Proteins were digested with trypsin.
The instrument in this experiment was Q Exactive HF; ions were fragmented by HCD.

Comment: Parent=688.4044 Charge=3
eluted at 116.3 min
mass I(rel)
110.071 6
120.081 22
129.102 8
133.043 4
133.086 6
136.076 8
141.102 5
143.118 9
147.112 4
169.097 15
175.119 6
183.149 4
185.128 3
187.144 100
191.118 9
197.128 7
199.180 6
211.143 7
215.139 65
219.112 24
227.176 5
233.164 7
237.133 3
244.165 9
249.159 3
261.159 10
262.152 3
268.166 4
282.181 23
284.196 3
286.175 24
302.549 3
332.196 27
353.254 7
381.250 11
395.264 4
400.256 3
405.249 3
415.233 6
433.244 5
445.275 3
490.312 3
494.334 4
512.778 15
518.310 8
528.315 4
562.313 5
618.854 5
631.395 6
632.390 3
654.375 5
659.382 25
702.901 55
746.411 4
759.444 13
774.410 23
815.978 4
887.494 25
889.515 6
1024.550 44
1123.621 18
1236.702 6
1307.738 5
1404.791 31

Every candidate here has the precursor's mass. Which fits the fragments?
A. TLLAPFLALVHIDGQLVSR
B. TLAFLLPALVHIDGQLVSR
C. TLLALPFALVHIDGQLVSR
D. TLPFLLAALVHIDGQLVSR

Answer B: TLAFLLPALVHIDGQLVSR.

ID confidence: 0.99
Peak identities: 110.071 is imm H, 120.081 is imm F, 141.102 is int(PA-CO), 169.097 is int(PA), 175.119 is y(1), 183.149 is int(LP-CO), 185.128 is int(LA), 187.144 is a(2), 191.118 is int(AF-CO), 197.128 is b(2)-H2O, 199.180 is int(LL-CO), 211.143 is int(LP), 215.139 is b(2), 219.112 is int(AF), 227.176 is int(LL), 233.164 is int(FL-CO), 237.133 is int(VH), 261.159 is int(FL), 262.152 is y(2), 268.166 is b(3)-H2O, 282.181 is int(LPA), 284.196 is int(ALV), 286.175 is b(3), 332.196 is int(LAF), 381.250 is int(PALV), 395.264 is int(LLPA), 405.249 is a(4), 415.233 is b(4)-H2O, 433.244 is b(4), 512.778 is y(9)(2+), 518.310 is int(PALVH), 528.315 is b(5)-H2O, 562.313 is y(10)(2+), 618.854 is y(11)(2+), 631.395 is int(PALVHI), 654.375 is y(12)(2+), 659.382 is y(6), 702.901 is y(13)(2+), 759.444 is y(14)(2+), 774.410 is y(7), 815.978 is y(15)(2+), 887.494 is y(8), 889.515 is y(16)(2+), 1024.550 is y(9), 1123.621 is y(10), 1236.702 is y(11), 1307.738 is y(12), 1404.791 is y(13)